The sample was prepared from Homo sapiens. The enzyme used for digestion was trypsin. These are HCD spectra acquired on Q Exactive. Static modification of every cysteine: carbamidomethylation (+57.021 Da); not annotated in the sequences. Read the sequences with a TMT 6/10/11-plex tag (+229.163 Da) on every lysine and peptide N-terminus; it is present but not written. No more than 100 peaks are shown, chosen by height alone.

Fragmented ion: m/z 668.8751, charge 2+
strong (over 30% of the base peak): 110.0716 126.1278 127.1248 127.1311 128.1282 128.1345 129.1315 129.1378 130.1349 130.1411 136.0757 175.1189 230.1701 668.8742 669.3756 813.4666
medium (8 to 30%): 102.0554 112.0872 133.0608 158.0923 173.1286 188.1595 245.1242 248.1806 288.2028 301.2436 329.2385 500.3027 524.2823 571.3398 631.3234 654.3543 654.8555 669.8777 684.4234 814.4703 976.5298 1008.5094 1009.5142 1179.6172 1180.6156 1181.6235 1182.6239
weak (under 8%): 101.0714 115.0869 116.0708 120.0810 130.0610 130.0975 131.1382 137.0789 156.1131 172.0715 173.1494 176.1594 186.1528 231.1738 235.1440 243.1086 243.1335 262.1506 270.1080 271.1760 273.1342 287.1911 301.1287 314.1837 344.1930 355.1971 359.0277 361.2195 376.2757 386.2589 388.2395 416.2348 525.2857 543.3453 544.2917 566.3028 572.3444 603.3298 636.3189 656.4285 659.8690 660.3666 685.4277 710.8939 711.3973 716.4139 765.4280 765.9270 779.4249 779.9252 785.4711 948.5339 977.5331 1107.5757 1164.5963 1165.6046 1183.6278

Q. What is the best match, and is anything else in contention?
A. VGNALEYVSR
Match confidence: 0.99

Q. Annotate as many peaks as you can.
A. 230.1701: tag ion | 127.1248: tag reporter | 128.1345: tag reporter | 129.1315: tag reporter | 128.1282: tag reporter | 130.1411: tag reporter | 129.1378: tag reporter | 127.1311: tag reporter | 126.1278: tag reporter | 130.1349: tag reporter | 136.0757: imm(Y) | 175.1189: y1 | 668.8742: parent(2+) | 669.3756: parent(2+) iso1 | 813.4666: b6 | 571.3398: b4 | 301.2436: a1 | 158.0923: y1-NH3 | 524.2823: y4 | 684.4234: b5 | 1008.5094: y9 | 329.2385: b1 | 500.3027: b3 | 245.1242: y2-NH3 | 814.4703: b6 iso1 | 976.5298: b7 | 112.0872: imm(R-NH3) | 1009.5142: y9 iso1 | 669.8777: parent(2+) iso2 | 102.0554: imm(E) | 262.1506: y2 | 231.1738: tag ion iso1 | 785.4711: a6 | 543.3453: a4 | 386.2589: b2 | 243.1086: int. GNA | 572.3444: b4 iso1 | 656.4285: a5 | 977.5331: b7 iso1 | 659.8690: parent-H2O(2+) | 137.0789: imm(Y) iso1 | 525.2857: y4 iso1 | 344.1930: y3-NH3 | 131.1382: tag reporter | 685.4277: b5 iso1 | 660.3666: parent-H2O(2+) iso1 | 948.5339: a7 | 361.2195: y3

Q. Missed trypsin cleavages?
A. None present.